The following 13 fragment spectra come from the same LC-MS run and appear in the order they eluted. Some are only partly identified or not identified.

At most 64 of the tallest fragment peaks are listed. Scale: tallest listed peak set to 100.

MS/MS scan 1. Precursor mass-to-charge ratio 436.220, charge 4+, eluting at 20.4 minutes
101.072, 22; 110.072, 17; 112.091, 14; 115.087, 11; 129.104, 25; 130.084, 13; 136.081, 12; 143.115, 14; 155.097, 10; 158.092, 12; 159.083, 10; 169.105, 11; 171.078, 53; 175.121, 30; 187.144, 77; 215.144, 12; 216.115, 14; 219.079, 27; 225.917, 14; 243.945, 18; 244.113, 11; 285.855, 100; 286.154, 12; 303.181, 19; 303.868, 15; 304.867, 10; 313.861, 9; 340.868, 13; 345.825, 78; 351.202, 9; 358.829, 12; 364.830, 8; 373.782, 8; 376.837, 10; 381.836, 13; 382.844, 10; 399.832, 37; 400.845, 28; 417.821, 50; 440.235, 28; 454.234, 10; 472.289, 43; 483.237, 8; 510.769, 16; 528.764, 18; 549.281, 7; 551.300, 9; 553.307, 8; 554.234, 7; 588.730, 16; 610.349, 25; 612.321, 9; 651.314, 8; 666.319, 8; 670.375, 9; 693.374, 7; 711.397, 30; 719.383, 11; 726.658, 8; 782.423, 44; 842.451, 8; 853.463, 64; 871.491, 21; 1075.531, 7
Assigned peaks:
mz,ion
175.121,y1 +R
303.181,y2 +Q
610.349,y5 +GIH
711.397,y6 +T
215.144,b2 +TI
158.092,y1-NH3
286.154,y2-NH3
187.144,a2
101.072,imm. Q
110.072,imm. H
Candidate sequences:
1) TIDMENGKAATGIHQR (confidence 90%)
Matched intensity: 20%; Bond coverage: 5 of 15; Species: Corynebacterium glutamicum

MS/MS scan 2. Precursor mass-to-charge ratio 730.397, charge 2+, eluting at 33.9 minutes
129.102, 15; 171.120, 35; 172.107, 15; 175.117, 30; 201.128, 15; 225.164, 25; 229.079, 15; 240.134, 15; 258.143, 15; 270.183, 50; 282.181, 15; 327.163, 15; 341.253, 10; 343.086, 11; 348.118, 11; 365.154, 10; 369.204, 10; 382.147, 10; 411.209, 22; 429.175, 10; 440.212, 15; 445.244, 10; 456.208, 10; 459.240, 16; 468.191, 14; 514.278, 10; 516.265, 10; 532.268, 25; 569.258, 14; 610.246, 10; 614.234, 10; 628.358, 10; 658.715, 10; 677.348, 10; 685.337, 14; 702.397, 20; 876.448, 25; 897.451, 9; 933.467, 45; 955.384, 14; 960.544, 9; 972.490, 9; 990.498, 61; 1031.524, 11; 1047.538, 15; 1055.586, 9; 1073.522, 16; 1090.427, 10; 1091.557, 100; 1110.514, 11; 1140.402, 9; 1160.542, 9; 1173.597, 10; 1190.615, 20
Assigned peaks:
mz,ion
175.117,y1 +R
702.397,y8
876.448,y10 +SS
933.467,y11 +G
990.498,y12 +G
1091.557,y13 +T
1190.615,y14 +V
270.183,b3 +VAV
514.278,y6-H2O
972.490,y12-H2O
1073.522,y13-H2O
1173.597,y14-NH3
240.134,VTG-H2O internal
258.143,VTG internal
Candidate sequences:
1) VAVVTGGSSGIGAASAR (confidence 90%)
Matched intensity: 45%; Bond coverage: 7 of 16; Species: Corynebacterium glutamicum

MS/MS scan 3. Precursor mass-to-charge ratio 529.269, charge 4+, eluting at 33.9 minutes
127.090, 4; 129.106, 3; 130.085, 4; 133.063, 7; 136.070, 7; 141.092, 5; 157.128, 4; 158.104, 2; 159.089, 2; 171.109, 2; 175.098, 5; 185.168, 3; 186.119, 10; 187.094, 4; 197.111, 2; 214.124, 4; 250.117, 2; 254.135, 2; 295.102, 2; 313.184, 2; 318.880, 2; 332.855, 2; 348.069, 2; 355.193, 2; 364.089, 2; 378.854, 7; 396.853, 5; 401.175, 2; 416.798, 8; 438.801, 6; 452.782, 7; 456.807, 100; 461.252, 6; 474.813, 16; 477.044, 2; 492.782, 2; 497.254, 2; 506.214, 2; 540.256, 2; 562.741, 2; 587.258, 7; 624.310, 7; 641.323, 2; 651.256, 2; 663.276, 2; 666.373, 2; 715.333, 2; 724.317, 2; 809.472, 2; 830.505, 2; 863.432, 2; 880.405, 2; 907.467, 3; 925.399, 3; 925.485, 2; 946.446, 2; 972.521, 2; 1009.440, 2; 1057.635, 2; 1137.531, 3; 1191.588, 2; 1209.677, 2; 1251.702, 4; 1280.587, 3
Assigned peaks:
mz,ion
461.252,y4
624.310,y5 +Y
587.258,b4
724.317,b5 +H
880.405,b6 +R
1009.440,b7 +E
187.094,y3-NH3++
1191.588,b9-H2O
Candidate sequences:
1) REWDHREVTAPIYAQSR (confidence 90%)
Matched intensity: 10%; Bond coverage: 6 of 16; Species: Corynebacterium glutamicum

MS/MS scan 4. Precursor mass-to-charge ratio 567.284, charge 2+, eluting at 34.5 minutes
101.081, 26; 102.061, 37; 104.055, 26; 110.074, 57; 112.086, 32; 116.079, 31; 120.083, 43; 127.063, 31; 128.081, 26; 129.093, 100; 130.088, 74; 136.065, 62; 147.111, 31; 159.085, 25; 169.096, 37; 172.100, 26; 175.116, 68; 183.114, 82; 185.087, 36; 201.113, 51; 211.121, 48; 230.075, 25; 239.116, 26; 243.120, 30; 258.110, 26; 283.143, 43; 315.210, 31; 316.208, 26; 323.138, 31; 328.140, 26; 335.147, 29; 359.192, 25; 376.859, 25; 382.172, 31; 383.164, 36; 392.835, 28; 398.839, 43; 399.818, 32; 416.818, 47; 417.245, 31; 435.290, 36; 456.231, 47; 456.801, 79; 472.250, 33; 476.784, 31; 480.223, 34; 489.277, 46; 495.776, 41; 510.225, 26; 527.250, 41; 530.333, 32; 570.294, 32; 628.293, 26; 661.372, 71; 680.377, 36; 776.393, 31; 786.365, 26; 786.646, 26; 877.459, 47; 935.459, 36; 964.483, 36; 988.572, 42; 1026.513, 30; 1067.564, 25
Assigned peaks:
mz,ion
175.116,y1 +R
417.245,y3 +IE
530.333,y4 +L
661.372,y5 +M
776.393,y6 +D
877.459,y7 +T
239.116,b2-H2O
104.055,imm. M
112.086,imm. R-NH3
Candidate sequences:
1) QQTDMLIER (confidence 90%)
Matched intensity: 15%; Bond coverage: 6 of 8; Species: Corynebacterium glutamicum

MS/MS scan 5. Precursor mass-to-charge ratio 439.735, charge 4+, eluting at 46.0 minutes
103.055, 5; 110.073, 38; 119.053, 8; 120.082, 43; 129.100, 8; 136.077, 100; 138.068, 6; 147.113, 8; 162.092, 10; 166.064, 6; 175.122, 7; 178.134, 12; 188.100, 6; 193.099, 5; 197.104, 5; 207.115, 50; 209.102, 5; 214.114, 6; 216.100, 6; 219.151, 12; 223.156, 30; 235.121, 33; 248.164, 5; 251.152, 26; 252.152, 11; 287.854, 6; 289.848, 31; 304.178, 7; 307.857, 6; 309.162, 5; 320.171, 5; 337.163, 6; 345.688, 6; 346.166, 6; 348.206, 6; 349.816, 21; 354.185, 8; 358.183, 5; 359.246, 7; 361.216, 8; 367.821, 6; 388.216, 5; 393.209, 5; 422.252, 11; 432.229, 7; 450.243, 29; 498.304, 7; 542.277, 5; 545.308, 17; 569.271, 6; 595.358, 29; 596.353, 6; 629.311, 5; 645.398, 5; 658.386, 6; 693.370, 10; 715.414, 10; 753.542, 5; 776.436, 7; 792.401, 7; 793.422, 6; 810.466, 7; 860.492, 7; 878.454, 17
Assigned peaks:
mz,ion
147.113,y1 +K
248.164,y2 +T
498.304,y4 +HI
595.358,y5 +P
251.152,b2 +HI
450.243,b5 +AAG
793.422,y7-NH3
304.178,b3-H2O
432.229,b5-H2O
223.156,a2
422.252,a5
216.100,NT internal
235.121,PH internal
348.206,PHI internal
110.073,imm. H
120.082,imm. F
136.077,imm. Y
Candidate sequences:
1) HIAAGYSFVNTPHITK (confidence 90%)
Matched intensity: 48%; Bond coverage: 6 of 15; Species: Corynebacterium glutamicum

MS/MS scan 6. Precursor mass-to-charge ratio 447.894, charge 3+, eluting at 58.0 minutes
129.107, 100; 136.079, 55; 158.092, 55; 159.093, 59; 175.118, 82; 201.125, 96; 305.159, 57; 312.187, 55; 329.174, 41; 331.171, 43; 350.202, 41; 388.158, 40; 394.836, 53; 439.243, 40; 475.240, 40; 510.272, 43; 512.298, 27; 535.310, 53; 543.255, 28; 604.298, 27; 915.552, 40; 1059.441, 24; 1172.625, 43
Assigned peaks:
mz,ion
175.118,y1 +R
510.272,y4 +ATY
312.187,b3 +TPL
604.298,b5 +YE
158.092,y1-NH3
Candidate sequences:
1) TPLYEEVATYR (confidence 90%)
Matched intensity: 23%; Bond coverage: 4 of 10; Species: Corynebacterium glutamicum

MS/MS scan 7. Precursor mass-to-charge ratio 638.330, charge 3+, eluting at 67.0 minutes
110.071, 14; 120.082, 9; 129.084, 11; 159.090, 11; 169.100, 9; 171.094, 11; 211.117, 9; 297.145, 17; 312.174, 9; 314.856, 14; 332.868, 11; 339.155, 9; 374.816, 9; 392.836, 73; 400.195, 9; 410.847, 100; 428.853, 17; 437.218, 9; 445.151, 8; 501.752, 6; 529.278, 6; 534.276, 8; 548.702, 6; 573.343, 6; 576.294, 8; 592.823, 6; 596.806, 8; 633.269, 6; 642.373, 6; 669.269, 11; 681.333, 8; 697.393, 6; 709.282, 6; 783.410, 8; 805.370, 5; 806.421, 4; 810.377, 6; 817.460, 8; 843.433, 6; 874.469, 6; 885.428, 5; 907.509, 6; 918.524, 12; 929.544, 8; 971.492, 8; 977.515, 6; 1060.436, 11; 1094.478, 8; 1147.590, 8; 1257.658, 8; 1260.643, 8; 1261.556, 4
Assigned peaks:
mz,ion
573.343,y5
817.460,y7 +ML
918.524,y8 +T
110.071,imm. H
Candidate sequences:
1) TDAKEIAEHTMLVDLAR (confidence 60%)

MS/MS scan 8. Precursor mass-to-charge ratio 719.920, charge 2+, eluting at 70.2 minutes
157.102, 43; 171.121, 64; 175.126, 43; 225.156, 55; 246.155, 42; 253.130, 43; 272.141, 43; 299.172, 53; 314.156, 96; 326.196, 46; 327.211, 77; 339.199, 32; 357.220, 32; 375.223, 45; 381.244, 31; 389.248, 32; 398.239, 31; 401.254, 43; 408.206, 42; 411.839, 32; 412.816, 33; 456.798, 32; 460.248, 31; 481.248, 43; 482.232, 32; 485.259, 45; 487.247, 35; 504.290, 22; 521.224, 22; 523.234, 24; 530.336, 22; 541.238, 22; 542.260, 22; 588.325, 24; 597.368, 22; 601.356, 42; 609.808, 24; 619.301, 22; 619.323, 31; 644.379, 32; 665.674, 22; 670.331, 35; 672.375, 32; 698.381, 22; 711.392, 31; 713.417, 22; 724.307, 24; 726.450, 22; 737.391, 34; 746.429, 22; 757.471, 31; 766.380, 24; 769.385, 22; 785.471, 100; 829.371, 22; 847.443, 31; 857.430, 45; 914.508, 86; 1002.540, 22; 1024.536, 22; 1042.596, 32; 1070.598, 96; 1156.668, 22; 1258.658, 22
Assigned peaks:
mz,ion
246.155,y2 +AR
460.248,y4 +DV
644.379,y6 +AL
914.508,y9 +GNV
1070.598,y11 +GV
Candidate sequences:
1) VAVVGVGNVALDVAR (confidence 90%)
Matched intensity: 12%; Bond coverage: 5 of 14; Species: Corynebacterium glutamicum

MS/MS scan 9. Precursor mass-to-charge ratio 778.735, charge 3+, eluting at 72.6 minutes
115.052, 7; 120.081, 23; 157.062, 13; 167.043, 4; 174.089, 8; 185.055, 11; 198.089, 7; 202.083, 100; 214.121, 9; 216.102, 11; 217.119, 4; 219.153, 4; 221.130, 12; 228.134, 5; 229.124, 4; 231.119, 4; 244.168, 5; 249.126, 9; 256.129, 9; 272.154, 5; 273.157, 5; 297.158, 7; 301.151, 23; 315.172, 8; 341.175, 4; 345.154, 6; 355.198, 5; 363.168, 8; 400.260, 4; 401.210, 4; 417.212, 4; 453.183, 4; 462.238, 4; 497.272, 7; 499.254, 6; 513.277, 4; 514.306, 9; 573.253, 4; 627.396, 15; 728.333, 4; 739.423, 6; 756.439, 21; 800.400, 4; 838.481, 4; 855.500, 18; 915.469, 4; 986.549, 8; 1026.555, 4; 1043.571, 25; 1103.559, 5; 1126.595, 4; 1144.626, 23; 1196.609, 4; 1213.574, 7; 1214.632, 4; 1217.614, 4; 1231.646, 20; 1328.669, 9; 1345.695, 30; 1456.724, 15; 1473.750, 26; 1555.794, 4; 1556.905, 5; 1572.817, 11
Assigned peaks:
mz,ion
244.168,y2 +PK
400.260,y3 +R
514.306,y4 +N
627.396,y5 +L
756.439,y6 +E
855.500,y7 +V
986.549,y8 +M
1043.571,y9 +G
1144.626,y10 +T
1231.646,y11 +S
1345.695,y12 +N
1473.750,y13 +Q
1572.817,y14 +V
202.083,b2 +SN
301.151,b3 +V
1103.559,b10
739.423,y6-NH3
838.481,y7-NH3
1026.555,y9-NH3
513.277,y9-H2O++
1126.595,y10-H2O
1214.632,y11-NH3
1328.669,y12-NH3
1456.724,y13-NH3
1555.794,y14-NH3
185.055,b2-NH3
174.089,a2
273.157,a3
214.121,NV internal
221.130,TF-CO internal
228.134,VQ internal
231.119,MV internal
249.126,TF internal
363.168,NTF internal
462.238,VNTF internal
120.081,imm. F
Candidate sequences:
1) SNVVNTFVQNSTGMVELNRPK (confidence 99%)
Matched intensity: 76%; Bond coverage: 15 of 20; Species: Corynebacterium glutamicum

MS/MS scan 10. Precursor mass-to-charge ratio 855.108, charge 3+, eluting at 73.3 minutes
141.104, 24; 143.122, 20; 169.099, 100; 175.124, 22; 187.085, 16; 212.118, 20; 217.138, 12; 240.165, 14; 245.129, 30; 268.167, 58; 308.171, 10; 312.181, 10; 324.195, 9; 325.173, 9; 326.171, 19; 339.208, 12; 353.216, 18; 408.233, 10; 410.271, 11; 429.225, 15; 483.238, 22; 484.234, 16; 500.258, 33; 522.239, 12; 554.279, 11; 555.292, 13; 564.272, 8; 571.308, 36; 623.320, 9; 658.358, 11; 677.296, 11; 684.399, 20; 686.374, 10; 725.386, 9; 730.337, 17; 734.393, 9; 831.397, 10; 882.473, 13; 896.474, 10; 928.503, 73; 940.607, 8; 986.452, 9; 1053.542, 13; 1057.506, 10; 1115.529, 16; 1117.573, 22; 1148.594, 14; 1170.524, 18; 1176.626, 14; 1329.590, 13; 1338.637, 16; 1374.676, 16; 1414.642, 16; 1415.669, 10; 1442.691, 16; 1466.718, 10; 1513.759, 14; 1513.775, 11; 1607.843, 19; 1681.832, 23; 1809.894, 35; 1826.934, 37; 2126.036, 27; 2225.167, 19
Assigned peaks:
mz,ion
500.258,y4
928.503,y8
2126.036,y19
1148.594,y21++ +AV
268.167,b3 +GLP
339.208,b4 +A
483.238,y4-NH3
1681.832,y15-NH3
1809.894,y16-NH3
Candidate sequences:
1) GLPAVIADQPAREEGMPFIAPNNR (confidence 60%)

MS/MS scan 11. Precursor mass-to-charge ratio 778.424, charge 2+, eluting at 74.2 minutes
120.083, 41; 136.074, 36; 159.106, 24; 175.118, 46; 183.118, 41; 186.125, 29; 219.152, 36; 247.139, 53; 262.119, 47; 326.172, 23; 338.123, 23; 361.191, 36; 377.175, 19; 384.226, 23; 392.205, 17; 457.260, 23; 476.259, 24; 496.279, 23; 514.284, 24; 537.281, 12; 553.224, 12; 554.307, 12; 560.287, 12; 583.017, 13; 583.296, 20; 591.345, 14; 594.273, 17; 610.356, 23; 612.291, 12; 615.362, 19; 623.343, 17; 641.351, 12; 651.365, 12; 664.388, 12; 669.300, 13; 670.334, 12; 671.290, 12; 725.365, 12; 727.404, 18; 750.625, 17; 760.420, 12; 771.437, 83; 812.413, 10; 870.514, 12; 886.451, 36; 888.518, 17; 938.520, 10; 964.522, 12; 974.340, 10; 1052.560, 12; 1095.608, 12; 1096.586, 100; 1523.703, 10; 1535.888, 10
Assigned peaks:
mz,ion
175.118,y1 +R
514.284,y4 +PEL
771.437,y7 +GVT
886.451,y8 +D
1096.586,y10 +PI
247.139,b2 +VF
361.191,b3 +N
496.279,y4-H2O
219.152,a2
120.083,imm. F
Candidate sequences:
1) VFNVPIDGVTPELR (confidence 90%)
Matched intensity: 39%; Bond coverage: 7 of 13; Species: Corynebacterium glutamicum

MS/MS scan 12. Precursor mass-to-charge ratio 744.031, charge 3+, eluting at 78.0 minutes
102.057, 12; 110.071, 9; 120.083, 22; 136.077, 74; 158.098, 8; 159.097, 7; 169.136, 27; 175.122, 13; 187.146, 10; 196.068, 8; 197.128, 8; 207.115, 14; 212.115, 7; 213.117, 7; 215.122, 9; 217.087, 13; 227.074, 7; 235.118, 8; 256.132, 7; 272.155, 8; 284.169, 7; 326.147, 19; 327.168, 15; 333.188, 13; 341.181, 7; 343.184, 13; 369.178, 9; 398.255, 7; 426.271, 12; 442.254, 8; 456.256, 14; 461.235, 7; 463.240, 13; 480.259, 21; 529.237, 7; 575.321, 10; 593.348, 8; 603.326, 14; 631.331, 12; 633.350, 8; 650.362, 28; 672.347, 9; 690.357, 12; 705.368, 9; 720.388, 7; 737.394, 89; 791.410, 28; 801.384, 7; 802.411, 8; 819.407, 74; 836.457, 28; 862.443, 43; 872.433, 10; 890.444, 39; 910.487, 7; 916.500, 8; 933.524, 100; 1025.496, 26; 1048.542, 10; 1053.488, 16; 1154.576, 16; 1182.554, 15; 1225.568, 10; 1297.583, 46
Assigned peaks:
mz,ion
175.122,y1 +R
333.188,y3 +TG
480.259,y4 +F
593.348,y5 +I
650.362,y6 +G
737.394,y7 +S
836.457,y8 +V
933.524,y9 +P
1048.542,y10 +D
456.256,b4
603.326,b5 +F
690.357,b6 +S
819.407,b7 +E
890.444,b8 +A
1053.488,b9 +Y
1182.554,b10 +E
1297.583,b11 +D
575.321,y5-H2O
916.500,y9-NH3
326.147,b3-NH3
672.347,b6-H2O
801.384,b7-H2O
872.433,b8-H2O
791.410,a7
862.443,a8
197.128,PV internal
341.181,PVSG internal
120.083,imm. F
136.077,imm. Y
Candidate sequences:
1) DRALFSEAYEDPVSGIFTGR (confidence 99%)
Matched intensity: 69%; Bond coverage: 15 of 19; Species: Corynebacterium glutamicum

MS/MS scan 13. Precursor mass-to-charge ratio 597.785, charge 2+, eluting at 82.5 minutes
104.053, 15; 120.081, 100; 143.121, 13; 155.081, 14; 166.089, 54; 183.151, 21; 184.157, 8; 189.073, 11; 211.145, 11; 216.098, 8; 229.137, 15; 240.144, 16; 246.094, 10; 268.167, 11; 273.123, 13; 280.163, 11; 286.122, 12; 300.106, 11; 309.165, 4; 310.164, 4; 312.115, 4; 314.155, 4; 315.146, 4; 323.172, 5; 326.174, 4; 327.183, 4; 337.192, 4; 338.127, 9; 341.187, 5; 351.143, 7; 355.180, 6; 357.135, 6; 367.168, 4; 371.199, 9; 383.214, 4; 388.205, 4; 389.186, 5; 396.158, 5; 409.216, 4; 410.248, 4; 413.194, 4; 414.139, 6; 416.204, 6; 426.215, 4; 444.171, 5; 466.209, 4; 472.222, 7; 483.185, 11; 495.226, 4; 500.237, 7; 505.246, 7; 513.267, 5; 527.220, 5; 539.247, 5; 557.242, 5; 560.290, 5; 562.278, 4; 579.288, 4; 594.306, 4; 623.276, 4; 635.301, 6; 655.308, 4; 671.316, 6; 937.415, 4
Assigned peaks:
mz,ion
166.089,y1 +F
189.073,b2 +MG
286.122,b3 +P
671.316,b7
268.167,GPL internal
104.053,imm. M
120.081,imm. F
Candidate sequences:
1) MGPLSQGMGGLF (confidence 90%)
Matched intensity: 36%; Bond coverage: 4 of 11; Species: Corynebacterium glutamicum

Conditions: Biological source: Corynebacterium glutamicum ATCC 13032. Cells disrupted by bead beating; soluble proteins digested in solution with trypsin; ultrafiltered through a 10 kDa filter; nanoLC-MS/MS shotgun (DDA) and SWATH-MS on a TripleTOF 6600. Sample conditions: strain: ATCC 13032; genotype: wild type; material: cells; medium: glucose minimal medium; time: late exponential phase; treatment: regular iron; dose: 36 µM iron. Digestion enzyme: trypsin. Measurements were performed with TripleTOF 6600 as the instrument.